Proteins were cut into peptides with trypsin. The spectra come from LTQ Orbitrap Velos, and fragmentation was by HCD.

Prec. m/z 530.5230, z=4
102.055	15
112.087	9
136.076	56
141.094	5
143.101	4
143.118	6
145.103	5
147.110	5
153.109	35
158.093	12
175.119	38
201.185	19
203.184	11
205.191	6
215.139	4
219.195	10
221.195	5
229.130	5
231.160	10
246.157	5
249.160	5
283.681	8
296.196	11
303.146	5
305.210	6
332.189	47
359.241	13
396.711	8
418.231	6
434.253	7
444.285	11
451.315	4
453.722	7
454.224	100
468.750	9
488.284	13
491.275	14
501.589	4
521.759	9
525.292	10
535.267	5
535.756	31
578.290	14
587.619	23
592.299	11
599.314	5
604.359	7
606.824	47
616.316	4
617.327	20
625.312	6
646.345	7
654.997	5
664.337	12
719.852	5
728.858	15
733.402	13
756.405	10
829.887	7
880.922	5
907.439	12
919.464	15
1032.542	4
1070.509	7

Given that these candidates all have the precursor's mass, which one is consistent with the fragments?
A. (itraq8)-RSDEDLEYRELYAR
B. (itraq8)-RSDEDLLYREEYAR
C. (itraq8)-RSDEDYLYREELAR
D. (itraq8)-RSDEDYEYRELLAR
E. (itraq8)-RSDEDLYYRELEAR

Answer: C ((itraq8)-RSDEDYLYREELAR). A count of matched b and y ions gives 12 for A, 12 for B, 23 for C, 18 for D and 17 for E.

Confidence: 0.99
Interpreted peaks:
m/z 175.119: y1
m/z 246.157: y2
m/z 359.241: y3
m/z 488.284: y4
m/z 617.327: y5
m/z 468.750: y7^2+
m/z 525.292: y8^2+
m/z 606.824: y9^2+
m/z 664.337: y10^2+
m/z 728.858: y11^2+
m/z 829.887: y13^2+
m/z 231.160: b1^2+
m/z 332.189: b3^2+
m/z 396.711: b4^2+
m/z 907.439: b5
m/z 454.224: b5^2+
m/z 1070.509: b6
m/z 535.756: b6^2+
m/z 592.299: b7^2+
m/z 501.589: b9^3+
m/z 880.922: b11^2+
m/z 587.619: b11^3+
m/z 625.312: b12^3+
m/z 158.093: y1-17
m/z 229.130: y2-17
m/z 599.314: y5-18
m/z 756.405: y6-17
m/z 919.464: y7-17
m/z 1032.542: y8-17
m/z 719.852: y11-18^2+
m/z 646.345: b3-17
m/z 102.055: imm E
m/z 112.087: imm R-17
m/z 136.076: imm Y
m/z 305.210: intact tag